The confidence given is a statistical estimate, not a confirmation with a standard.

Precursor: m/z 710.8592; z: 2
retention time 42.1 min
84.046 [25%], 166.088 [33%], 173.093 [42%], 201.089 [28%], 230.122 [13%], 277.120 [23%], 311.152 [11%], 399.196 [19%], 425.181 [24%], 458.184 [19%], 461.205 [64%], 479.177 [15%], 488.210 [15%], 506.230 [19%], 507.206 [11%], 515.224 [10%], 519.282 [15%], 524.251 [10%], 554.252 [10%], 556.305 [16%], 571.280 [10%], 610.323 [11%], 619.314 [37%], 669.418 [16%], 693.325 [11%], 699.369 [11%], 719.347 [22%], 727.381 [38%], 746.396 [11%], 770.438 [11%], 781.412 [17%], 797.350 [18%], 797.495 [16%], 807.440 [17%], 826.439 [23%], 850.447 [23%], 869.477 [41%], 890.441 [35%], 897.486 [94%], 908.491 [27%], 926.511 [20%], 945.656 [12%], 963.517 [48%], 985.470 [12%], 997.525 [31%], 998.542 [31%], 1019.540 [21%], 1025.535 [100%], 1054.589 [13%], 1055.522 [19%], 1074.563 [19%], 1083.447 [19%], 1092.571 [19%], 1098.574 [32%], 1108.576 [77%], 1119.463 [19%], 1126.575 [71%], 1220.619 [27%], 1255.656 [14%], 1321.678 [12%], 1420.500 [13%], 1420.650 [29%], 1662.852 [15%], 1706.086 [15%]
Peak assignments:
- 166.088: y1 +F
- 850.447: y7
- 963.517: y8 +L
- 1092.571: y9 +E
- 1220.619: y10 +Q
- 201.089: b2 +AE
- 458.184: b4 +QE
- 571.280: b5 +L
- 727.381: b6 +R
- 826.439: b7 +V
- 897.486: b8 +A
- 1025.535: b9 +Q
- 1126.575: b10 +T
- 277.120: y2-H2O
- 506.230: y4-H2O
- 507.206: y4-NH3
- 1074.563: y9-H2O
- 554.252: b5-NH3
- 1108.576: b10-H2O
- 619.314: b11-H2O++
- 173.093: a2
- 84.046: imm E-H2O
Sequences that fit:
- AEQELRVAQTEF | almost certain, 99%
Formula: C61H97N17O22 | Share of listed intensity explained: 50% | Bond coverage: 10 of 11 | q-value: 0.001 | Precursor neutral mass: 1419.704 Da | Order not shown by the fragments: A1-E2

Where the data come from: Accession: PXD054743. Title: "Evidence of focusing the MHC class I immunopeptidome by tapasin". The sample was obtained from Homo sapiens. Non-denaturing cell lysis, MHC class I immunoaffinity purification with pan-HLA class I antibody W6/32, acid elution of peptides, fractionation into 9 peptide pools per line; DDA on a SCIEX TripleTOF 5600+. Sample conditions: strain: LCL 721.220; material: B-lymphoblast cell line; genotype: HLA-B*44:05 with tapasin; extract: MHC class I immunoaffinity purified peptides, acid eluted; fraction: 6. Data were acquired on peptides that had not been treated with a protease. The peptides were measured on TripleTOF 5600.